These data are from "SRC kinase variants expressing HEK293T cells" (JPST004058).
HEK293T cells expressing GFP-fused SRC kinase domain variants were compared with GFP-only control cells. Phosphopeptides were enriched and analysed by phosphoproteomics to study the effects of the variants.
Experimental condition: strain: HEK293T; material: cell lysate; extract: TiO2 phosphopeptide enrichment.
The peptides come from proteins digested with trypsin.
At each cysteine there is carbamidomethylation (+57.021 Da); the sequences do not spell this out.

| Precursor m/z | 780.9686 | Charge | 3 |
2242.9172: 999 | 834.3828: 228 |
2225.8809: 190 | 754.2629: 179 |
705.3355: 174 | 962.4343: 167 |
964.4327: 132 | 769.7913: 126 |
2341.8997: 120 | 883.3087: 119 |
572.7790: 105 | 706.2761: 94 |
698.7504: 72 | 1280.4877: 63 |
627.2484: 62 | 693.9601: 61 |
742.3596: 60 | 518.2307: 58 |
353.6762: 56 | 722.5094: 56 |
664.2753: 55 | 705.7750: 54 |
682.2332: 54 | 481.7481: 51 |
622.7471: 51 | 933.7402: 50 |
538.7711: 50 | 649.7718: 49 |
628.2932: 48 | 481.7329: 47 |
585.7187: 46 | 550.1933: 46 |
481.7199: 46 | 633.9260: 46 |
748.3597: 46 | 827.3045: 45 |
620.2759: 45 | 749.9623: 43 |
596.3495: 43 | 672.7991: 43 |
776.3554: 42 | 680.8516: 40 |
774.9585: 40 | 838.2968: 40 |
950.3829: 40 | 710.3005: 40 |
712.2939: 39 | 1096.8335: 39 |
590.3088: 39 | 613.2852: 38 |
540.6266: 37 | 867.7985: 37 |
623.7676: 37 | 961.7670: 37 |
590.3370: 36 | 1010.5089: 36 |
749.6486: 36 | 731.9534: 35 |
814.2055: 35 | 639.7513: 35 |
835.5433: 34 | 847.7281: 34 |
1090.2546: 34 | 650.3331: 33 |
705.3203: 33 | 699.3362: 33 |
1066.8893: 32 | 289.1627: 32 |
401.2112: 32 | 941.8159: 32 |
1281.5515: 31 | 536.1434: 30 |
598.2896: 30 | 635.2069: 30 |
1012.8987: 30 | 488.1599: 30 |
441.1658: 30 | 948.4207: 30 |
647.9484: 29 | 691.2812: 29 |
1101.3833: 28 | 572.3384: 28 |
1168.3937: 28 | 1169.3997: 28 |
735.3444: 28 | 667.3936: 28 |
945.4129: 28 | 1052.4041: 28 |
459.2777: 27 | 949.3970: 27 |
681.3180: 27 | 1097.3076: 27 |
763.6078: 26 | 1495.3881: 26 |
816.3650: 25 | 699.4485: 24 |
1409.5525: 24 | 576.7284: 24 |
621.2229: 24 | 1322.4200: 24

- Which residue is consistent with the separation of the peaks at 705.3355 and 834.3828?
  The two peaks differ by 129.0473; this matches glutamate (E), residue mass 129.0426.

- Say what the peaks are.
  {"y2": 289.1627, "y8^2": 481.7199, "b4": 488.1599, "b9^2": 550.1933, "y10-H3PO4^2": 572.7790, "y5": 590.3088, "y6": 705.3355, "b6": 754.2629, "b13-H3PO4^2": 769.7913, "precursor-H2O^3": 774.9585, "y7-H2O": 816.3650, "b14-H3PO4^2": 827.3045, "y7": 834.3828, "b14-NH3^2": 867.7985, "b7": 883.3087, "b15^2": 941.8159, "y8-NH3": 945.4129, "y8": 962.4343, "b10-H3PO4": 1168.3937, "b10-H3PO4 iso1": 1169.3997, "b12-H3PO4": 1409.5525, "y18": 2225.8809}

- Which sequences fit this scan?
  DEENHEESES[Phospho]LQEDMLGNR 0.90 / DEENHEES[Phospho]ESLQEDMLGNR 0.05
Localization is not certain.

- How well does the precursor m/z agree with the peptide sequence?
  We calculate m/z 780.9689, so the error is -0.4 ppm.

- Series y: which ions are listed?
  y2, y5, y6, y7, y8 and y18.

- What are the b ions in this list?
  b4, b6, b7, b9 and b15.